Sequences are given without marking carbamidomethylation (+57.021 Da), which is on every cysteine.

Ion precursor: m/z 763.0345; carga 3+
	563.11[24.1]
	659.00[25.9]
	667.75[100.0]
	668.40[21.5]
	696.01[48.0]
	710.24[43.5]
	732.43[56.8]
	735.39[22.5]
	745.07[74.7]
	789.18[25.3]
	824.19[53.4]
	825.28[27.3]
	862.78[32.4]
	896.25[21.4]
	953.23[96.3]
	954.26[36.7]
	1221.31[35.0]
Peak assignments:
  563.11 y5
  710.24 y6 +F
  896.25 y7 +W
  953.23 y8 +G
  732.43 y13(2+)
  824.19 b9
  1221.31 b13
  667.75 b14(2+) +L
  696.01 b15(2+) +G
  862.78 b17(2+) +WF
  659.00 b14-H2O(2+)
  789.18 b16(2+) or y14(2+)
  825.28 b9 M+1
  954.26 y8 M+1
Proposed sequence: APVAVGDTLPDGQLGWFDGEDK
Reliability: highly likely
Other candidates: nothing close
Modifications: none; Calculated mass: 2286.0804 Da; Precursor error: +0.5 ppm; Matched intensity: 84%; Bond coverage: 6 of 21; Protein match: Peroxiredoxin-2C (PRXIIC, Q9FR35); Organism: Oryza sativa; Measured neutral mass: 2286.082 Da

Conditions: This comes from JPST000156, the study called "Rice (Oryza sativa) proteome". Organism of origin: Oryza sativa. Sample details: material: undifferentiated cultured cells; extract: tryptic digest. The peptides result from digestion with trypsin. The peptides were measured on LTQ Orbitrap. MS2 resolution: low (0.5 m/z tolerance).